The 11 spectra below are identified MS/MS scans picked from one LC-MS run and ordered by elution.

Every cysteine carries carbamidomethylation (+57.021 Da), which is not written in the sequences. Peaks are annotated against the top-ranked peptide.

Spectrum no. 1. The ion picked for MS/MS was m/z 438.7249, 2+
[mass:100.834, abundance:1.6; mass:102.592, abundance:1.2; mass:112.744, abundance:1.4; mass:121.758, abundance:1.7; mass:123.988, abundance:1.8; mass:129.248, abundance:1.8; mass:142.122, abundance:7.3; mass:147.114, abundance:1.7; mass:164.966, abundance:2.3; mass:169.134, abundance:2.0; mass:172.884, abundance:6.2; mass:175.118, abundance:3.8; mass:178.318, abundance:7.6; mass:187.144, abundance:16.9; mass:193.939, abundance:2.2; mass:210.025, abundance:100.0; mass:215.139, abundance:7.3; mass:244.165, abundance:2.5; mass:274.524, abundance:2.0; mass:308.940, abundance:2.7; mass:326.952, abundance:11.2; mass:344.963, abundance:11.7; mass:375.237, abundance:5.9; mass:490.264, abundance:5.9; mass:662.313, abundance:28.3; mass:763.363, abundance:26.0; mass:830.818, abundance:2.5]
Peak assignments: 175.118 y1, 375.237 y3, 490.264 y4, 662.313 y6, 763.363 y7, 215.139 b2, 187.144 a2, 244.165 a3
Shortlist:
1. ITGDDSLR (very high, 98%)
Mods: none
Error: +0.4 ppm

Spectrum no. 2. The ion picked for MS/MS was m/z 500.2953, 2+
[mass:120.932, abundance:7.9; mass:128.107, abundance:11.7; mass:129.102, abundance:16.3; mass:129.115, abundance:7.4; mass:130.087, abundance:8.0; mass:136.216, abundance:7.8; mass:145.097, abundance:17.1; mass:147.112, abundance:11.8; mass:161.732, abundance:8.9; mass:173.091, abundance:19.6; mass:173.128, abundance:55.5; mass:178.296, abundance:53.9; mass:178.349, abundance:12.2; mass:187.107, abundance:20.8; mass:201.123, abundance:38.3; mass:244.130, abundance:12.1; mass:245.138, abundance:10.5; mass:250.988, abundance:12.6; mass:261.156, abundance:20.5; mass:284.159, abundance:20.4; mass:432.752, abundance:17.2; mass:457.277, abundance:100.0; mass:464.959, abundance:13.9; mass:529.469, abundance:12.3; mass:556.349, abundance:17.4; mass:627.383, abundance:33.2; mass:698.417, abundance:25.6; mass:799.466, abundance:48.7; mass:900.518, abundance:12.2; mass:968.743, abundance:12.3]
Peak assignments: 147.112 y1, 261.156 y2, 457.277 y4, 556.349 y5, 627.383 y6, 698.417 y7, 799.466 y8, 900.518 y9, 201.123 b2, 129.102 y1-H2O, 130.087 y1-NH3, 244.130 y2-NH3, 284.159 b3-H2O, 173.128 a2, 145.097 internal TA-CO, 173.091 internal TA
Shortlist:
1. VTTAAVPVNK (very high, 99%)
Mods: none
Error: +0.0 ppm

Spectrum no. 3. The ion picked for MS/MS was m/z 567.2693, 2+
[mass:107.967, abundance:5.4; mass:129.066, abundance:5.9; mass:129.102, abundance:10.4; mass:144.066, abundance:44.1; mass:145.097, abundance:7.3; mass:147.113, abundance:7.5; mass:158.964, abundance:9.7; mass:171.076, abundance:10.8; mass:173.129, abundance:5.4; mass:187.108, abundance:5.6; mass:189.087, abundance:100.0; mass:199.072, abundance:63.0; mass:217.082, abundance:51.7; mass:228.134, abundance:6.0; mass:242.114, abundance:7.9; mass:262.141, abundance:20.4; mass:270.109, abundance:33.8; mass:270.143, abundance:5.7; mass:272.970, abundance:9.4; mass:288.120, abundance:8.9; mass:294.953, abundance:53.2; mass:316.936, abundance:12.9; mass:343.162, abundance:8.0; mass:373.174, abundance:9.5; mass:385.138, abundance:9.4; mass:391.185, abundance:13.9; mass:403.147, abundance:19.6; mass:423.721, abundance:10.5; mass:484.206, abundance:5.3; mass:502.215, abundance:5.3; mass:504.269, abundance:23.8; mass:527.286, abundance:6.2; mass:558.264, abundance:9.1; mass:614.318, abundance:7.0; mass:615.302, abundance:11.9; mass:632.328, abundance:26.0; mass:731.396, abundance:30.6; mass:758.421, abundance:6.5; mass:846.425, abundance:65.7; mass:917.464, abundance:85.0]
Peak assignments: 147.113 y1, 262.141 y2, 391.185 y3, 504.269 y4, 632.328 y5, 731.396 y6, 846.425 y7, 423.721 y7++, 917.464 y8, 217.082 b2, 288.120 b3, 403.147 b4, 502.215 b5, 129.102 y1-H2O, 373.174 y3-H2O, 614.318 y5-H2O, 615.302 y5-NH3, 199.072 b2-H2O, 270.109 b3-H2O, 385.138 b4-H2O, 484.206 b5-H2O, 189.087 a2, 558.264 p-H2O++, 228.134 internal VQ, 343.162 internal DVQ
Shortlist:
1. DTADVQLEDK (very high, 99%)
Mods: none
Error: -0.7 ppm

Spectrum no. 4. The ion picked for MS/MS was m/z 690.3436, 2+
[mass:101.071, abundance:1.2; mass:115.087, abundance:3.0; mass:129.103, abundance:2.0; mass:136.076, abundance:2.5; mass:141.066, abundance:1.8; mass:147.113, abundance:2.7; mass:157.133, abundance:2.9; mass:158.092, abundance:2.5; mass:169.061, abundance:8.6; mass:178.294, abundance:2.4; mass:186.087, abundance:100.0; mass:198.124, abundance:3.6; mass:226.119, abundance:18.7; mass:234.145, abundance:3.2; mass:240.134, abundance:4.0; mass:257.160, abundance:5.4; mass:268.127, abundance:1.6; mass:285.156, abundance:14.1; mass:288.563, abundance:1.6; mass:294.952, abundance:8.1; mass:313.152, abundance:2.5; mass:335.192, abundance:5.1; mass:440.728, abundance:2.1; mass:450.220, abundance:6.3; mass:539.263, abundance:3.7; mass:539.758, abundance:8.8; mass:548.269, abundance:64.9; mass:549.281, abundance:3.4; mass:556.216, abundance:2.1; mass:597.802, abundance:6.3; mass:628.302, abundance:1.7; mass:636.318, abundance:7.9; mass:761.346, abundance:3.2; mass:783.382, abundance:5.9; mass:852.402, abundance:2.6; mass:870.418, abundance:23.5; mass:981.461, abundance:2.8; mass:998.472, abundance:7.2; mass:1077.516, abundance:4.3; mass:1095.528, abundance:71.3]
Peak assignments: 147.113 y1, 234.145 y2, 335.192 y3, 450.220 y4, 549.281 y5, 636.318 y6, 783.382 y7, 870.418 y8, 998.472 y9, 1095.528 y10, 548.269 y10++, 597.802 y11++, 186.087 b2, 285.156 b3, 129.103 y1-H2O, 852.402 y8-H2O, 981.461 y9-NH3, 1077.516 y10-H2O, 539.263 y10-H2O++, 539.758 y10-NH3++, 169.061 b2-NH3, 268.127 b3-NH3, 158.092 a2, 257.160 a3, 198.124 internal PQ-CO, 226.119 internal PQ, 313.152 internal PQS, 101.071 imm. Q
Shortlist:
1. ANVPQSFSVDTSK (very high, 99%)
Mods: none
Error: -0.2 ppm

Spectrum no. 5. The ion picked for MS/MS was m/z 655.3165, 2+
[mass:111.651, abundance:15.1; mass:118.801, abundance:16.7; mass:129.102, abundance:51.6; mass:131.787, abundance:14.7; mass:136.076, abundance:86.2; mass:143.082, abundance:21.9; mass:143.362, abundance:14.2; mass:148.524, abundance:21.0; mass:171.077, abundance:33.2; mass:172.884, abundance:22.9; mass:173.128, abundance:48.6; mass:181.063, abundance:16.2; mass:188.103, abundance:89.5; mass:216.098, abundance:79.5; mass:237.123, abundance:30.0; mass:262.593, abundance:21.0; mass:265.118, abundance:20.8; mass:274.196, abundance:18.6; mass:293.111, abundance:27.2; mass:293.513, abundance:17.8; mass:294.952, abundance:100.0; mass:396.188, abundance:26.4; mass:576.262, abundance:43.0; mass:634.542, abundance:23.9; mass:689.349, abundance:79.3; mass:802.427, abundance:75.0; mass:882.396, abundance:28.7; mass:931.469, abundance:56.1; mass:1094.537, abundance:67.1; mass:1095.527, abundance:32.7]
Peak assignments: 576.262 y5, 689.349 y6, 802.427 y7, 931.469 y8, 1094.537 y9, 216.098 b2, 129.102 y1-H2O, 188.103 a2, 237.123 internal TY-CO, 265.118 internal TY, 293.111 internal YE, 136.076 imm. Y
Shortlist:
1. NTYEILNDEAK (very high, 99%)
Mods: none
Error: -1.0 ppm
Protein's organism: Xenopus laevis

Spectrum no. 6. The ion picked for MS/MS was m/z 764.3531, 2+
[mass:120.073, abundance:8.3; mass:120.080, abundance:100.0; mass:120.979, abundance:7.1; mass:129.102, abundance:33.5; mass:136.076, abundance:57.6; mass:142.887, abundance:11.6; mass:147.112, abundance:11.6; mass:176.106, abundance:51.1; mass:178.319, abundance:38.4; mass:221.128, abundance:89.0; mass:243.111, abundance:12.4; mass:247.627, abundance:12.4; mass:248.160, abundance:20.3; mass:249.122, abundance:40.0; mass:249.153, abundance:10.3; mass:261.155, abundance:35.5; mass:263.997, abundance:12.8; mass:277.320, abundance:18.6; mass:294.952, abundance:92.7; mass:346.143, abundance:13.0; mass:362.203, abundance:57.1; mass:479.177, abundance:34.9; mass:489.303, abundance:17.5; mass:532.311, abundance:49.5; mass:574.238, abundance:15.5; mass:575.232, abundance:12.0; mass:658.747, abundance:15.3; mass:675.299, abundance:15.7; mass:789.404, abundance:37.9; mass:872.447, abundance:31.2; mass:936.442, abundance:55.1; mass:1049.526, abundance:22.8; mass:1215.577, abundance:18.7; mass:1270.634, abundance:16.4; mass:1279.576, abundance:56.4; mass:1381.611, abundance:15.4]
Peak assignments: 147.112 y1, 261.155 y2, 362.203 y3, 532.311 y5, 789.404 y7, 936.442 y8, 1049.526 y9, 1279.576 y11, 249.122 b2, 479.177 b4, 129.102 y1-H2O, 872.447 y8-CH4SO, 1215.577 y11-CH4SO, 346.143 b3-H2O, 675.299 b6-CH4SO, 221.128 a2, 120.080 imm. F
Shortlist:
1. FTDDLM(+15.99)EQGLTNK (very high, 99%)
Mods: oxidation on M6
Error: -0.4 ppm

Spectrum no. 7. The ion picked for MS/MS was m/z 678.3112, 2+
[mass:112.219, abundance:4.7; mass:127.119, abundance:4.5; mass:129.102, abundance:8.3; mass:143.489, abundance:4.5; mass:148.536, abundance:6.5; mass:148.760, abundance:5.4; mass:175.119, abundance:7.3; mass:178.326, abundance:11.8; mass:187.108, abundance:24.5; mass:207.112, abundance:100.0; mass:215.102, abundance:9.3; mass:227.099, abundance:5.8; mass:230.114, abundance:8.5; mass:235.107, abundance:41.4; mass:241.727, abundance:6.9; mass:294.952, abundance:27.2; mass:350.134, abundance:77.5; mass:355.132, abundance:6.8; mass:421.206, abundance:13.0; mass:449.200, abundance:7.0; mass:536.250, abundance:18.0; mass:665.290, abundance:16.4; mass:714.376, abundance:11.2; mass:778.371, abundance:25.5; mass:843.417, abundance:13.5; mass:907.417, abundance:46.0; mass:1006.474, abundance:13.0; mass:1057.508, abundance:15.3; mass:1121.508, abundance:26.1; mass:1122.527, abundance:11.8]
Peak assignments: 536.250 y4, 665.290 y5, 778.371 y6, 907.417 y7, 1006.474 y8, 1121.508 y9, 235.107 b2, 350.134 b3, 449.200 b4, 129.102 y1-H2O, 714.376 y6-CH4SO, 843.417 y7-CH4SO, 1057.508 y9-CH4SO, 207.112 a2, 421.206 a4, 187.108 internal DV-CO, 215.102 internal DV
Shortlist:
1. SFDVELENM(+15.99)QK (very high, 99%)
Mods: oxidation on M9
Error: +0.3 ppm

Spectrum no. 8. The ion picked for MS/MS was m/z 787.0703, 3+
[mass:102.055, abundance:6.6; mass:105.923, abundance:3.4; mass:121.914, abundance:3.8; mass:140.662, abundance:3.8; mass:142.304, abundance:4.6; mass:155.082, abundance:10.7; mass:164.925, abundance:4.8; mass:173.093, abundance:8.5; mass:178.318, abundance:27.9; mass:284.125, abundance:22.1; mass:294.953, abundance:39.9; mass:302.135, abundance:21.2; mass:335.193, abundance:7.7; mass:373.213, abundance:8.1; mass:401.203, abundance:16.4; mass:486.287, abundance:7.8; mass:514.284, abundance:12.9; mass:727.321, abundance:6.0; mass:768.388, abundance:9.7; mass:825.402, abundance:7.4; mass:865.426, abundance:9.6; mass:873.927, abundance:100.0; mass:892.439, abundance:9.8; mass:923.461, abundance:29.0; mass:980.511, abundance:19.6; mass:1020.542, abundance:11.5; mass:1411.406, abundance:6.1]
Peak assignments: 335.193 y3, 892.439 y8, 1020.542 y9, 825.402 y15++, 873.927 y16++, 923.461 y17++, 173.093 b2, 302.135 b3, 401.203 b4, 514.284 b5, 865.426 y16-NH3++, 155.082 b2-H2O, 284.125 b3-H2O, 102.055 imm. E
Shortlist:
1. ATEVLVPDSQEAVKVENSQTSK (high, 90%)
Mods: none
Error: -1.0 ppm
Protein's organism: Xenopus laevis

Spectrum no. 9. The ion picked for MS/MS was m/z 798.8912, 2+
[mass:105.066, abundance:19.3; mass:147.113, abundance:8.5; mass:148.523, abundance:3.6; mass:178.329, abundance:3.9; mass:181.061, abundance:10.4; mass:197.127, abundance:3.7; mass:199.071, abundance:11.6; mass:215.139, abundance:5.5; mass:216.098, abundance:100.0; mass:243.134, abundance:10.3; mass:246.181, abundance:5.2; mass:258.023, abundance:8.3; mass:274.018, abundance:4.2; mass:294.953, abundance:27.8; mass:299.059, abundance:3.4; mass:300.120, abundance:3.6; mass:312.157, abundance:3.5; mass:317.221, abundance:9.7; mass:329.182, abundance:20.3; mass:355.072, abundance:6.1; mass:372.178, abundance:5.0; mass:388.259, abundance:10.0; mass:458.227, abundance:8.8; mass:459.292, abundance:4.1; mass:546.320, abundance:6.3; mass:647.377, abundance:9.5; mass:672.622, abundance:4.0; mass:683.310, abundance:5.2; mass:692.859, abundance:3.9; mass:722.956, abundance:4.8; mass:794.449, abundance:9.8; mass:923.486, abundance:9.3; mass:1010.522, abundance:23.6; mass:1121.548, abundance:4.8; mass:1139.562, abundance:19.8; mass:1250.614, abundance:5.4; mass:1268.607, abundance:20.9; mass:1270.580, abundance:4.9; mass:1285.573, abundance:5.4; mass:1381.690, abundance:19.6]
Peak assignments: 147.113 y1, 246.181 y2, 317.221 y3, 388.259 y4, 459.292 y5, 546.320 y6, 647.377 y7, 794.449 y8, 923.486 y9, 1010.522 y10, 1139.562 y11, 1268.607 y12, 1381.690 y13, 216.098 b2, 329.182 b3, 458.227 b4, 1121.548 y11-H2O, 1250.614 y12-H2O, 199.071 b2-NH3, 312.157 b3-NH3, 215.139 internal LE-CO, 243.134 internal LE, 372.178 internal LEE
Shortlist:
1. SQLEESEFTSAAAVK (very high, 99%)
Mods: none
Error: -0.0 ppm

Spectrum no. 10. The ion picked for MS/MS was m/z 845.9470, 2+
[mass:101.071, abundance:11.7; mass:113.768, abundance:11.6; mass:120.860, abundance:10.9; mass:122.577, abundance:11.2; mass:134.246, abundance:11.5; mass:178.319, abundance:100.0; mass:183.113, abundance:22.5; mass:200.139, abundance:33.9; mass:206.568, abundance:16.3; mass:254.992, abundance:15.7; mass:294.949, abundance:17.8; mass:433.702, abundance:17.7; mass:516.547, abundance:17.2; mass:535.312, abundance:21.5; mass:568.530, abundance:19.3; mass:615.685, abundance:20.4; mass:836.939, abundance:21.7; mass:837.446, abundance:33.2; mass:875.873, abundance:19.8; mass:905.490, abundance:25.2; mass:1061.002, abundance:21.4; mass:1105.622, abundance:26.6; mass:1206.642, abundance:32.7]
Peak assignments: 535.312 y5, 905.490 y8, 1105.622 y10, 1206.642 y11, 101.071 a1, 200.139 a2, 836.939 p-H2O++, 837.446 p-NH3++
Shortlist:
1. QVQETSLQLETVTSK (high, 90%)
Mods: none
Error: +0.6 ppm
Protein's organism: Xenopus laevis

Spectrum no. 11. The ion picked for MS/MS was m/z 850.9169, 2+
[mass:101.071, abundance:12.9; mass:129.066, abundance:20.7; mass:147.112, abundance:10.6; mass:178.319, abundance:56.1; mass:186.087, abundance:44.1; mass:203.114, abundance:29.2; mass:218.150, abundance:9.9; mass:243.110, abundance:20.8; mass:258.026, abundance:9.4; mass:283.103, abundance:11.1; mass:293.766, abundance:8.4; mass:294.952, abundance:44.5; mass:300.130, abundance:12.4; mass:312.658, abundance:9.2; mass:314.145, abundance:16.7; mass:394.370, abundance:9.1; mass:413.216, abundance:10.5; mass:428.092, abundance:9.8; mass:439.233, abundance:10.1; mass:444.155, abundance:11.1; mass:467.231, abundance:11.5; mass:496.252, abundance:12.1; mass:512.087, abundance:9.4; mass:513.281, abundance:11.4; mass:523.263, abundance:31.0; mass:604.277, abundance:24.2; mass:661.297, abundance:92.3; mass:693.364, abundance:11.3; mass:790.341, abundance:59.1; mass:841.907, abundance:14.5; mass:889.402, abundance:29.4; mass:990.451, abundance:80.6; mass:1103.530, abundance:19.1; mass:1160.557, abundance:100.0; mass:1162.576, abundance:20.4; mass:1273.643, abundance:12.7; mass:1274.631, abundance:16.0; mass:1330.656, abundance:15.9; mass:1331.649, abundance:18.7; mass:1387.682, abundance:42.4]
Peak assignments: 147.112 y1, 218.150 y2, 604.277 y5, 661.297 y6, 790.341 y7, 889.402 y8, 990.451 y9, 1103.530 y10, 1160.557 y11, 1273.643 y12, 1330.656 y13, 1387.682 y14, 129.066 b2, 186.087 b3, 314.145 b4, 523.263 b7-H2O, 693.364 b9-H2O, 101.071 a2, 841.907 p-H2O++, 243.110 internal GQG, 300.130 internal GQGG, 444.155 internal EGPC, 1331.649 y13 iso1
Shortlist:
1. GAGQGGLGLTVEGPCEAK (very high, 99%)
Mods: only the fixed ones
Error: -0.4 ppm

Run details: The sample was sourced from Xenopus laevis. Replicating chromatin from Xenopus laevis egg extract was isolated in mid S-phase to test the role of DONSON in DNA replication. Extract was immunodepleted with control IgG or DONSON antibodies, and the chromatin proteome was analysed by mass spectrometry after gel fractionation. Conditions of this sample: material: egg extract replicating chromatin; fraction: band 03. Digestion protease: trypsin. Instrument of acquisition: Orbitrap Fusion Lumos.